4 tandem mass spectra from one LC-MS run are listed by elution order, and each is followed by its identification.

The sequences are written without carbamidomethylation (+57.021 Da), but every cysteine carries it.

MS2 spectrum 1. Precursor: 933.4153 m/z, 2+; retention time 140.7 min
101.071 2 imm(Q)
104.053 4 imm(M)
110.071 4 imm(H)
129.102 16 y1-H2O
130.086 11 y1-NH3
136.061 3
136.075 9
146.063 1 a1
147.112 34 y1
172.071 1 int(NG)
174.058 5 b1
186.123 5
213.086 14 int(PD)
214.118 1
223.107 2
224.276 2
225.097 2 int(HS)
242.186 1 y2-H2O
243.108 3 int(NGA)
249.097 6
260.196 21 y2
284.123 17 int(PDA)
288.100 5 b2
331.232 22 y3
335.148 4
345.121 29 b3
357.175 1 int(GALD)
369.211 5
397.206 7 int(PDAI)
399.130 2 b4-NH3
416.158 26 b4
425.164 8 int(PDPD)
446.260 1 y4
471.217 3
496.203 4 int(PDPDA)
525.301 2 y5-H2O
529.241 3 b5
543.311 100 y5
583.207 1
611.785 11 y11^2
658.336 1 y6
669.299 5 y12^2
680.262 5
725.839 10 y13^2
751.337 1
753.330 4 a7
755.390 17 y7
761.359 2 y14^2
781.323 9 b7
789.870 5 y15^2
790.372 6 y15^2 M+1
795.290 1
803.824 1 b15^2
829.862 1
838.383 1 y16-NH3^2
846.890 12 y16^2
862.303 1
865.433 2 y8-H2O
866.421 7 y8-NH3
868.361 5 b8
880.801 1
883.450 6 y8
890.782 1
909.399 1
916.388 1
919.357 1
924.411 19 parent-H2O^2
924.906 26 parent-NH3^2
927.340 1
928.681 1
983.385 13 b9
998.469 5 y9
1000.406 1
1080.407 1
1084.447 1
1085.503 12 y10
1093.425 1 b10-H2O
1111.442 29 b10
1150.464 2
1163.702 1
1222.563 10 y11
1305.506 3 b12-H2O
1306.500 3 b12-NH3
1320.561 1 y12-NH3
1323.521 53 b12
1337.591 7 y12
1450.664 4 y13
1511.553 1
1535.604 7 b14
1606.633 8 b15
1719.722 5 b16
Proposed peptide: [Acetyl]-MNGALDHSDQPDPDAIK
Match confidence: confident, 99%
Elemental formula: C77H120N22O30S; Theoretical neutral mass: 1864.8261 Da; Protein: CUGBP Elav-like family member 2 (CELF2, O95319); Position in protein: 25-41; Organism: Homo sapiens; Precursor neutral mass: 1864.816 Da; Residues the ladder does not order: none

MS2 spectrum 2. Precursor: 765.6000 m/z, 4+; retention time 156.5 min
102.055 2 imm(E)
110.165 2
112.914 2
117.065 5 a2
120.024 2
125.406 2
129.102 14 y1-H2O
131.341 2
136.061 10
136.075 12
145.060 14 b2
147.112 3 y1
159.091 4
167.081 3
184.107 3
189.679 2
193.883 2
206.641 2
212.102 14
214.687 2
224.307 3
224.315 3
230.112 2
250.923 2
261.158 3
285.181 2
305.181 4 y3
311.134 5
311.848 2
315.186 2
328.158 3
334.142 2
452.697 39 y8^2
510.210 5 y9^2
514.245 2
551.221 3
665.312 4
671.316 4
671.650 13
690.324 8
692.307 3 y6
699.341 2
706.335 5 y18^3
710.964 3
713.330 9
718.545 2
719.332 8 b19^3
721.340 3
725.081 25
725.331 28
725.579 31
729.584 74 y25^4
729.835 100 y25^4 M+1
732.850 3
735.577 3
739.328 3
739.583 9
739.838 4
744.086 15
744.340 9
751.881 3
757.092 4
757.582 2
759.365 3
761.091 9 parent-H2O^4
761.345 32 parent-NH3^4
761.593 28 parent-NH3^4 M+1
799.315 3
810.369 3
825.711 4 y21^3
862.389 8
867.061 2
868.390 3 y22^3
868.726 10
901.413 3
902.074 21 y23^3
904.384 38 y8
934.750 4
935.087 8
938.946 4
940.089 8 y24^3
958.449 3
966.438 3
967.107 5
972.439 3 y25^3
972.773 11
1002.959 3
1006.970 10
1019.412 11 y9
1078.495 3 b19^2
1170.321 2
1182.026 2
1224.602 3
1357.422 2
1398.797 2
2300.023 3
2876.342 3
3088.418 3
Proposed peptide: SGPNTQNEDIEKEVKEEIDPDEEESAK
Match confidence: probable, 90%
Elemental formula: C125H199N33O56; Theoretical neutral mass: 3058.3738 Da; Protein: Ribosome biogenesis protein BMS1 homolog (BMS1, Q14692); Position in protein: 796-822; Organism: Homo sapiens; Precursor neutral mass: 3058.371 Da; Residues the ladder does not order: S1-G2, N7-D9, I10-I18, P20-D21, S25-A26

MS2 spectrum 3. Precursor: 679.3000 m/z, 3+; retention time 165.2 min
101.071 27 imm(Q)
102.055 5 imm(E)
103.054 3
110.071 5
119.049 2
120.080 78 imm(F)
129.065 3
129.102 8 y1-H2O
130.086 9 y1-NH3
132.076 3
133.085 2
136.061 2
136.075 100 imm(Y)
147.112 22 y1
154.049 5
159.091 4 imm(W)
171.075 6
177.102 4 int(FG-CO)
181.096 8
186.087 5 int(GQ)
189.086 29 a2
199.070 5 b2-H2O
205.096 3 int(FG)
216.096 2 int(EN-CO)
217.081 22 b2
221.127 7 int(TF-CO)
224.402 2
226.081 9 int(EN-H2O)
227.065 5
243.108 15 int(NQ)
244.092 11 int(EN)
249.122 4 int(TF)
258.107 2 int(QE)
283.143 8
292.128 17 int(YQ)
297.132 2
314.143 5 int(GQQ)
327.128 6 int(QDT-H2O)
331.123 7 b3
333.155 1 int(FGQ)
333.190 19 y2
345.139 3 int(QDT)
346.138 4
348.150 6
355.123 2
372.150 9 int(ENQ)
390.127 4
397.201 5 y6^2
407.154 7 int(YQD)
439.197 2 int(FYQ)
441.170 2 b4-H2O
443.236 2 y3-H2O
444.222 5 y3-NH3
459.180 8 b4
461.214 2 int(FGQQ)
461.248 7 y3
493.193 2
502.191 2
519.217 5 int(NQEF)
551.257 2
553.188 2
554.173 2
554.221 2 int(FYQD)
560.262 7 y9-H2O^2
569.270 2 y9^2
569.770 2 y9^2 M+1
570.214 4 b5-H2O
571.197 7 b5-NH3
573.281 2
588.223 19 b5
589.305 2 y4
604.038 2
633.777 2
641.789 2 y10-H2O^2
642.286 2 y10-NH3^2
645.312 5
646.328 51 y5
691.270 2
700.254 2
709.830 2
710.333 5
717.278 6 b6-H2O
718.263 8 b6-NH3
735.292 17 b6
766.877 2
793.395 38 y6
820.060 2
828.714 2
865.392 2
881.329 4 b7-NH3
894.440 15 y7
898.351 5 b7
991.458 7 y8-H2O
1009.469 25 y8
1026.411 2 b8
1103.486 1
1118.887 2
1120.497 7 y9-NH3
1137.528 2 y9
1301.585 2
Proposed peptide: SENQEFYQDTFGQQWK isolated at M+1
Match confidence: probable, 90%
Elemental formula: C91H123N23O31; Theoretical neutral mass: 2033.8755 Da; Protein: Heterogeneous nuclear ribonucleoprotein Q (SYNCRIP, O60506); Position in protein: 608-623; Organism: Homo sapiens; Precursor neutral mass: 2034.878 Da (M+1 peak); Residues the ladder does not order: S1-E2

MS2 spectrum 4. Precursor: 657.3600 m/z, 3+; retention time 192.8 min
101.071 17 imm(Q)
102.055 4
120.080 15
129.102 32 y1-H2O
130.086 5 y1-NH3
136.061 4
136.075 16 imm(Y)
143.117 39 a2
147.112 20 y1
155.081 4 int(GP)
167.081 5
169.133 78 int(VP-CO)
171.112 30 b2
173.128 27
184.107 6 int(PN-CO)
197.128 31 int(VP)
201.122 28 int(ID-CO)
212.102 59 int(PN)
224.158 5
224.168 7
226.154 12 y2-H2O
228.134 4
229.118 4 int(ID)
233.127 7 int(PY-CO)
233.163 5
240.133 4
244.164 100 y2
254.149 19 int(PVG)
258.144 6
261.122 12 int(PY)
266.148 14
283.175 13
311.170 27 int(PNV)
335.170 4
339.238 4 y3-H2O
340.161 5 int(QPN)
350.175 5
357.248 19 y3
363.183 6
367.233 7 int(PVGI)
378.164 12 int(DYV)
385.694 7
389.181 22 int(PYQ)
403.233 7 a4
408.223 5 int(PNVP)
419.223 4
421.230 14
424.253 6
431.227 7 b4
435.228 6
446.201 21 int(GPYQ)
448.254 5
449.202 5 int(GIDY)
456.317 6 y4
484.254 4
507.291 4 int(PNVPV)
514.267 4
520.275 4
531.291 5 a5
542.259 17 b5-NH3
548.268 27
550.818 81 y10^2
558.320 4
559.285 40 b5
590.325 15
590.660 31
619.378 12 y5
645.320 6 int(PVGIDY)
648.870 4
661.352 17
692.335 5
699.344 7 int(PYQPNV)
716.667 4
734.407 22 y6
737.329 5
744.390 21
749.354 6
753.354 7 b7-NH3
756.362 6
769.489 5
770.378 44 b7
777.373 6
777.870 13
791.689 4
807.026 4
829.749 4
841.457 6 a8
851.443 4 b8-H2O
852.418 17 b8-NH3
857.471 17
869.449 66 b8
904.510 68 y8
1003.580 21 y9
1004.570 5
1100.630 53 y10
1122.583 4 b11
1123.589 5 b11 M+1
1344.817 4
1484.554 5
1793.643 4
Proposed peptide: IGPYQPNVPVGIDYVIPK isolated at M+1
Match confidence: probable, 90%
Elemental formula: C94H145N21O25; Theoretical neutral mass: 1968.0720 Da; Protein: Matrin-3 (MATR3, P43243); Position in protein: 781-798; Organism: Homo sapiens; Precursor neutral mass: 1969.058 Da (M+1 peak); Residues the ladder does not order: I1-G2, P3-Y4, P6-N7

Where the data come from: Source organism: Homo sapiens. Sample conditions: strain: K562; material: nuclei; treatment: UV crosslinking; dose: 0.4 J/cm2 UVC; extract: serial poly(A) RNA interactome capture; method: nanoLC-MS/MS Q Exactive Plus, data-dependent; fraction: strong anion exchange pH 3. The proteins were cleaved with trypsin. Spectra were acquired by HCD fragmentation.